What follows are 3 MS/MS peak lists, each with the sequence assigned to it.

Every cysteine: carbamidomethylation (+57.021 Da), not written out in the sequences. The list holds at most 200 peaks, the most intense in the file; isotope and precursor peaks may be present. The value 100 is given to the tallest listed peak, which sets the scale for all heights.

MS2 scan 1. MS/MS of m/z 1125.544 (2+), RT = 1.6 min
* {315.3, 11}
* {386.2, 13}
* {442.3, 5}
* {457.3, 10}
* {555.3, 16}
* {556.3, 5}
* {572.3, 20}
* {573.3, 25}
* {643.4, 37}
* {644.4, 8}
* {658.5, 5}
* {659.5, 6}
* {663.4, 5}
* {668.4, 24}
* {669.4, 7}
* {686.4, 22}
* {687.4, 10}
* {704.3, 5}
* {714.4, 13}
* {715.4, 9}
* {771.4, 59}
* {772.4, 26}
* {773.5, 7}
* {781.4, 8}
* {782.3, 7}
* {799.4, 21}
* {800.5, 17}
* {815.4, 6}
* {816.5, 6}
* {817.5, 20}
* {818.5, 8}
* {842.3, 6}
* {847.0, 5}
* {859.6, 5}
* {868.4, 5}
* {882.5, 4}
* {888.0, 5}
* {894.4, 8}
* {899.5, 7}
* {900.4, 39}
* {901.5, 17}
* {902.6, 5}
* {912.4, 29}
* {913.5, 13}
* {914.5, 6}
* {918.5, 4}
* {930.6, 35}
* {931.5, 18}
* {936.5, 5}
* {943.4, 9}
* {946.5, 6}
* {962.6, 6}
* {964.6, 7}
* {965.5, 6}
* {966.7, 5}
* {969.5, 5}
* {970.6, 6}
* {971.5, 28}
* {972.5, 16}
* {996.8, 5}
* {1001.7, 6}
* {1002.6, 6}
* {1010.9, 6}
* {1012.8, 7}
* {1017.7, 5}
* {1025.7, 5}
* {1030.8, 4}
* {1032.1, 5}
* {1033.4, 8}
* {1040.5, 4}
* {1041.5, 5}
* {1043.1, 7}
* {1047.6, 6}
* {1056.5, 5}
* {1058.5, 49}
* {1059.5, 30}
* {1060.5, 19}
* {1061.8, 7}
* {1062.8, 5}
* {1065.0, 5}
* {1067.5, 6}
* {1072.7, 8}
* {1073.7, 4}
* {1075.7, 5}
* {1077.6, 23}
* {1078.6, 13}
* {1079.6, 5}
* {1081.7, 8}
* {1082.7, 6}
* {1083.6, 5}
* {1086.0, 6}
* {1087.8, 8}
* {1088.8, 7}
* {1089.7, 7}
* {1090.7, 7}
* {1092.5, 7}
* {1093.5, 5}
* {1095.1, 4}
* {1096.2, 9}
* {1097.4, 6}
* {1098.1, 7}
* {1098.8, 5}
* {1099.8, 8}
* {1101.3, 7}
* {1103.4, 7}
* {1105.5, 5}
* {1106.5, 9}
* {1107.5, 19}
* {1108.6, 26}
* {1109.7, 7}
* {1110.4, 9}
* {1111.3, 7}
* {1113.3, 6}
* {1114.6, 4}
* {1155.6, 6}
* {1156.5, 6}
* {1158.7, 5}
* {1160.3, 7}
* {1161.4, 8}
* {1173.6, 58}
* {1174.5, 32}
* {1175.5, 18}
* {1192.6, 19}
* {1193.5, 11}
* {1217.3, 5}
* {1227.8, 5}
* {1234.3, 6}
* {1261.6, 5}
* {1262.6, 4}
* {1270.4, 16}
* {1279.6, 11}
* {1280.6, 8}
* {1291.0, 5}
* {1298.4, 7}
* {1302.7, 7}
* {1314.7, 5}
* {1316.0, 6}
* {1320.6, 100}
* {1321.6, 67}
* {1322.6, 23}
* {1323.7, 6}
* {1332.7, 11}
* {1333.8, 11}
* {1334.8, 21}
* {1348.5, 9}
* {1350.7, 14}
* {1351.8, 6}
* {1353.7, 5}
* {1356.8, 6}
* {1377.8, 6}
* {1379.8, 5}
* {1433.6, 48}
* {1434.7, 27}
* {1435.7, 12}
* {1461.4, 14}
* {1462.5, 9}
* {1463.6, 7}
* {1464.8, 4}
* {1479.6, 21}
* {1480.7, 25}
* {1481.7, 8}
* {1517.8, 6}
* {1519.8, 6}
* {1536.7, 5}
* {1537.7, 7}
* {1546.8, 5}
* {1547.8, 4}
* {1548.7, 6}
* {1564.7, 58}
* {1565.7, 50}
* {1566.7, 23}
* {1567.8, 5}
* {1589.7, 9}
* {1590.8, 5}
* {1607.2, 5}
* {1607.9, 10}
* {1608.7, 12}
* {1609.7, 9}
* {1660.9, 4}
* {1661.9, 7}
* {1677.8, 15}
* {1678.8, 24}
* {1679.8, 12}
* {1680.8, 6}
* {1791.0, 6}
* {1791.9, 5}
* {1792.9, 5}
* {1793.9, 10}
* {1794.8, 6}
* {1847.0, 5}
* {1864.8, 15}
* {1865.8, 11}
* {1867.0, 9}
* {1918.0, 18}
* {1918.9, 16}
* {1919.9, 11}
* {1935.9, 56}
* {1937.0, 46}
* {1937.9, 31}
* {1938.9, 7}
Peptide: TETGALIMIFDSAEGAADAAPAK - 99%
Mods: none
Molecular formula: C97H156N24O35S
Intensity explained: 59%
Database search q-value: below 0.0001
Precursor neutral mass: 2249.073 Da
Ion assignments:
m/z 315.3: y3
m/z 386.2: y4
m/z 457.3: y5
m/z 555.3: b6-18 or y6-17
m/z 572.3: y6
m/z 573.3: b6
m/z 643.4: y7
m/z 644.4: y7 iso1
m/z 658.5: a7
m/z 668.4: b7-18
m/z 669.4: b7-18 iso1
m/z 686.4: b7
m/z 687.4: b7 iso1
m/z 714.4: y8
m/z 771.4: y9
m/z 772.4: y9 iso1
m/z 799.4: b8-18
m/z 817.5: b8
m/z 818.5: b8 iso1
m/z 882.5: y10-18
m/z 900.4: y10
m/z 901.5: y10 iso1
m/z 912.4: b9-18
m/z 913.5: b9-18 iso1
m/z 930.6: b9
m/z 971.5: y11
m/z 972.5: y11 iso1
m/z 1040.5: y12-18
m/z 1058.5: y12
m/z 1077.6: b10
m/z 1078.6: b10 iso1
m/z 1155.6: y13-18
m/z 1156.5: y13-17
m/z 1173.6: y13
m/z 1174.5: y13 iso1
m/z 1192.6: b11
m/z 1193.5: b11 iso1
m/z 1261.6: b12-18
m/z 1262.6: b12-18 iso1
m/z 1279.6: b12
m/z 1280.6: b12 iso1
m/z 1302.7: y14-18
m/z 1320.6: y14
m/z 1321.6: y14 iso1
m/z 1332.7: b13-18
m/z 1333.8: b13-18 iso1
m/z 1350.7: b13
m/z 1351.8: b13 iso1
m/z 1433.6: y15
m/z 1434.7: y15 iso1
m/z 1479.6: b14
m/z 1536.7: b15
m/z 1546.8: y16-18
m/z 1547.8: y16-18 iso1
m/z 1564.7: y16
m/z 1565.7: y16 iso1
m/z 1589.7: b16-18
m/z 1590.8: b16-18 iso1
m/z 1607.9: b16
m/z 1608.7: b16 iso1
m/z 1677.8: y17
m/z 1678.8: b17
m/z 1679.8: b17 iso1
m/z 1791.0: y18
m/z 1791.9: y18 iso1
m/z 1793.9: b18
m/z 1794.8: b18 iso1
m/z 1864.8: b19
m/z 1865.8: b19 iso1
m/z 1918.0: b20-18
m/z 1935.9: b20
m/z 1937.0: b20 iso1

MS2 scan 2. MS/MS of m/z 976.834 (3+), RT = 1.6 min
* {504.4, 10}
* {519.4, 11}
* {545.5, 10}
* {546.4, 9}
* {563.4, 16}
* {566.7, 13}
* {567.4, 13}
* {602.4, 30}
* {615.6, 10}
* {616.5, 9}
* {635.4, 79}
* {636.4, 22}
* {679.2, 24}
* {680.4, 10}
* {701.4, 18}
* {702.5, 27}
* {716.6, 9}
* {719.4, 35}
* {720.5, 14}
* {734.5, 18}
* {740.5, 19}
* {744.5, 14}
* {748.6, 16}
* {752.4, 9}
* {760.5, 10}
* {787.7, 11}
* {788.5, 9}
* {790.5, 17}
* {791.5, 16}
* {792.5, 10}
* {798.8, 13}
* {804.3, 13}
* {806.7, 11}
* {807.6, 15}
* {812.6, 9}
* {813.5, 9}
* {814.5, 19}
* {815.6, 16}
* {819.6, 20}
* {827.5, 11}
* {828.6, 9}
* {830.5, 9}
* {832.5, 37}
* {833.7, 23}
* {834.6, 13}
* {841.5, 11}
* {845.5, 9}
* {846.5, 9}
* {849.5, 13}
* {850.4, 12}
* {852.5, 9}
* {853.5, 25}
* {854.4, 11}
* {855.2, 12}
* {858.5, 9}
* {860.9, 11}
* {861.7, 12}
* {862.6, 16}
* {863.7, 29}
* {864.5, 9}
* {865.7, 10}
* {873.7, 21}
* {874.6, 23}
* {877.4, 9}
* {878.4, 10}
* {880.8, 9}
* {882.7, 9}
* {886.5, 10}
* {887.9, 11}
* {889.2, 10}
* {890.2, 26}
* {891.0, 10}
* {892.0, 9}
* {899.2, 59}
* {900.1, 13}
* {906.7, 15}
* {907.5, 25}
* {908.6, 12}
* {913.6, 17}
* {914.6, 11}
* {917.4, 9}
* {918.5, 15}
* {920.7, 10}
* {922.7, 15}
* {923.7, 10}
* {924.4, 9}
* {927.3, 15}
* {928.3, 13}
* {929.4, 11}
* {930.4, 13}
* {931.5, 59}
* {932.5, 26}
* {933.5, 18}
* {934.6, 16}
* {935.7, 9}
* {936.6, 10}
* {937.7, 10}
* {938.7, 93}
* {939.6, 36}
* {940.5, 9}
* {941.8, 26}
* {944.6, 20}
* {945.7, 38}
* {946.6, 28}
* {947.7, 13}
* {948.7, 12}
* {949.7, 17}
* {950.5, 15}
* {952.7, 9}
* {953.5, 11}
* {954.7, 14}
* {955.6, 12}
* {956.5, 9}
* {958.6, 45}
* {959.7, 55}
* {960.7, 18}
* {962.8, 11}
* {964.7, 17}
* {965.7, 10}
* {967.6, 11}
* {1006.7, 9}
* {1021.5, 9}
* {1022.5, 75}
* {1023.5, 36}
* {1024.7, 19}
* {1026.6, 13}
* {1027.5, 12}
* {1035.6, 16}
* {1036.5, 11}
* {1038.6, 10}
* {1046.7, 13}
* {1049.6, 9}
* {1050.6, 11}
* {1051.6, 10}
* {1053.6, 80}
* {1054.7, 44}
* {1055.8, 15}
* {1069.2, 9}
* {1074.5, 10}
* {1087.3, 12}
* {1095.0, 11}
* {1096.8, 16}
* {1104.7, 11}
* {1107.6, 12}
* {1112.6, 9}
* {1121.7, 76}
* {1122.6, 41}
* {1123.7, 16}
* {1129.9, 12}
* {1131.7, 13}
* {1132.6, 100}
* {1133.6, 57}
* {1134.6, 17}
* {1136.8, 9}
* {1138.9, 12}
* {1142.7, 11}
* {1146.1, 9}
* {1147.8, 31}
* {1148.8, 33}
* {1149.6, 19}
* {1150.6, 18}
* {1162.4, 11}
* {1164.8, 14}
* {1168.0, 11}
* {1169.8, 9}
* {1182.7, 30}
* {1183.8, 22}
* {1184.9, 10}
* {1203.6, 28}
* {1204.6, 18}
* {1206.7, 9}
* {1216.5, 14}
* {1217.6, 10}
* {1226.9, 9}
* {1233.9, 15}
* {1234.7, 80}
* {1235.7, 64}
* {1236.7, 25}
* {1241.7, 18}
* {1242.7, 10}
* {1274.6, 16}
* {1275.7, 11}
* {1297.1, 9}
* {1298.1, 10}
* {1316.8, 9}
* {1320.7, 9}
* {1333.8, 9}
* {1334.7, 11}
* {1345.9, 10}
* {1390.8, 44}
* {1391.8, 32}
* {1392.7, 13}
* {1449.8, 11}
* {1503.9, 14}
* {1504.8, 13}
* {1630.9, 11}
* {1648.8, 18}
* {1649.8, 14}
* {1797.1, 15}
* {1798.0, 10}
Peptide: ILEPGMVLTVEPGLYIAPDADVPEAYR - 90%
Mods: none
Molecular formula: C134H210N30O41S
Intensity explained: 24%
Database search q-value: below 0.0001
Precursor neutral mass: 2927.480 Da
Ion assignments:
m/z 602.4: y11^2+
m/z 635.4: y5
m/z 636.4: y5 iso1
m/z 734.5: y6
m/z 740.5: b7 or y13^2+
m/z 849.5: y7
m/z 853.5: b8
m/z 854.4: b8 iso1
m/z 863.7: b16^2+
m/z 899.2: b17^2+
m/z 938.7: y17^2+
m/z 954.7: b9
m/z 1035.6: y9 or b10-18
m/z 1038.6: y19^2+
m/z 1053.6: b10
m/z 1054.7: b10 iso1
m/z 1132.6: y10
m/z 1133.6: y10 iso1
m/z 1147.8: b22^2+
m/z 1182.7: b11
m/z 1183.8: b11 iso1
m/z 1203.6: y11
m/z 1204.6: y11 iso1
m/z 1316.8: y12
m/z 1449.8: b14
m/z 1797.1: b17
m/z 1798.0: b17 iso1

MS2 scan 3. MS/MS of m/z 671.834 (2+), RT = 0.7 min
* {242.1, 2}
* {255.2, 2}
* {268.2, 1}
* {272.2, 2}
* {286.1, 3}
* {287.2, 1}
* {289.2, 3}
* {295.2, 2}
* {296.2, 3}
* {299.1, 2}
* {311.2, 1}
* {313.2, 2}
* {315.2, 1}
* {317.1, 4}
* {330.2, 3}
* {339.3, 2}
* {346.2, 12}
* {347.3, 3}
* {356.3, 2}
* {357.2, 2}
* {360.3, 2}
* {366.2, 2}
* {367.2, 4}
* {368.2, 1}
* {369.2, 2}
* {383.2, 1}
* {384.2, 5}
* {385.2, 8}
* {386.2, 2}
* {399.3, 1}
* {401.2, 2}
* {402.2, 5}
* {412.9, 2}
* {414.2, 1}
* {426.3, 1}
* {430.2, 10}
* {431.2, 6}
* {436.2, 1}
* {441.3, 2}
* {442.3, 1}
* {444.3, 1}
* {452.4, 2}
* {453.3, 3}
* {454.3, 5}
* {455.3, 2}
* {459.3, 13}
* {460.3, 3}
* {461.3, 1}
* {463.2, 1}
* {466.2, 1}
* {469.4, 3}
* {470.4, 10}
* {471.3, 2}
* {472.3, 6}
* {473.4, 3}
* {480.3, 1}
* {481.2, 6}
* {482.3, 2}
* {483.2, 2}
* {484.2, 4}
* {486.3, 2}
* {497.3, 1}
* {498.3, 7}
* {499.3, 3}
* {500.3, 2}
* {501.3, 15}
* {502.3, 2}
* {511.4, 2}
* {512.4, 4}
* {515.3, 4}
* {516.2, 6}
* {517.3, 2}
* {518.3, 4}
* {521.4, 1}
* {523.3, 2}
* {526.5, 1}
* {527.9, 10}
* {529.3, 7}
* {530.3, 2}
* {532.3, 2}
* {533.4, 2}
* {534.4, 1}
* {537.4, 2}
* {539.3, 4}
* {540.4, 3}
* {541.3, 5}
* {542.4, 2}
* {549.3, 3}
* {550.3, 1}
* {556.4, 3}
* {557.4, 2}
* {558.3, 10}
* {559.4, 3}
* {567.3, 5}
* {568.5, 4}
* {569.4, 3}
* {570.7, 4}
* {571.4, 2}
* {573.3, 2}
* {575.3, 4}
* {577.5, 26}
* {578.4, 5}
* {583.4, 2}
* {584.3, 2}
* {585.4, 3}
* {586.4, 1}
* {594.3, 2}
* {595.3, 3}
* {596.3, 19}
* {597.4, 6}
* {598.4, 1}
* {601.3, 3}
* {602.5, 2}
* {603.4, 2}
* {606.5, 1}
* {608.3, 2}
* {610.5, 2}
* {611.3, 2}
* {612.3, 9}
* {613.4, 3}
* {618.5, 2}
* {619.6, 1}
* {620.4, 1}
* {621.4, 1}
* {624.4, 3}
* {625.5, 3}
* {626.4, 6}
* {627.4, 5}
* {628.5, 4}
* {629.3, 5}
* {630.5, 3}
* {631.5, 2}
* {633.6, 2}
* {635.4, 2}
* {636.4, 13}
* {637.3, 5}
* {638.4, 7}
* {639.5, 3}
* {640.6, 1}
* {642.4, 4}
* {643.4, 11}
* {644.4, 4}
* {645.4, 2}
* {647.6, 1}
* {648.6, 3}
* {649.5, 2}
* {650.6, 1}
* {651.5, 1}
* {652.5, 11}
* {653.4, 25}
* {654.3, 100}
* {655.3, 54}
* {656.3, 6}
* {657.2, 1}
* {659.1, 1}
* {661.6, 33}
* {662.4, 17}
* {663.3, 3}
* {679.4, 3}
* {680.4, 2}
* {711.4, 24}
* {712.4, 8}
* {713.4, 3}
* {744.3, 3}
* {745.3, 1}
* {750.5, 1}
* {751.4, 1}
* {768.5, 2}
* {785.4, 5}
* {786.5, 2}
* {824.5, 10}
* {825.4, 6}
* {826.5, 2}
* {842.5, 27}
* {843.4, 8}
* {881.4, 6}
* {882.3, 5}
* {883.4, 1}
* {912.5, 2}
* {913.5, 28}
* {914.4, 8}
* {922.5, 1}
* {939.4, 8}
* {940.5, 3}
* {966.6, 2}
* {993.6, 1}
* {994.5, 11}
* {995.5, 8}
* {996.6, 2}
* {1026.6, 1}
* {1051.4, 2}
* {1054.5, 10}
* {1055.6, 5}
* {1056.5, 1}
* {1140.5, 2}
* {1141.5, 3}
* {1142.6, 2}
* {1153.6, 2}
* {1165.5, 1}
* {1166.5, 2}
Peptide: DSNIAGIPGSAANR - 99%
Mods: none
Molecular formula: C54H91N19O21
Intensity explained: 29%
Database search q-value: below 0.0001
Precursor neutral mass: 1341.653 Da
Ion assignments:
m/z 317.1: b3
m/z 360.3: y3
m/z 402.2: a4
m/z 430.2: b4
m/z 483.2: b5-18
m/z 484.2: b5-17
m/z 501.3: b5
m/z 502.3: b5 iso1
m/z 518.3: y5
m/z 541.3: b6-17
m/z 542.4: b6-17 iso1
m/z 558.3: b6
m/z 559.4: b6 iso1
m/z 575.3: y6
m/z 643.4: a7
m/z 654.3: b7-17 or y7-18
m/z 785.4: y8
m/z 786.5: y8 iso1
m/z 824.5: y9-18
m/z 842.5: y9
m/z 843.4: y9 iso1
m/z 912.5: b10
m/z 913.5: y10
m/z 914.4: y10 iso1
m/z 1054.5: b12
m/z 1055.6: b12 iso1

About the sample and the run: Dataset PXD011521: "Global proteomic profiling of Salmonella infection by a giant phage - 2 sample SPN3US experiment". The proteins had been digested by trypsin. Data were collected on LTQ Orbitrap Velos. Fragment masses are of low resolution, good to about 0.5 m/z.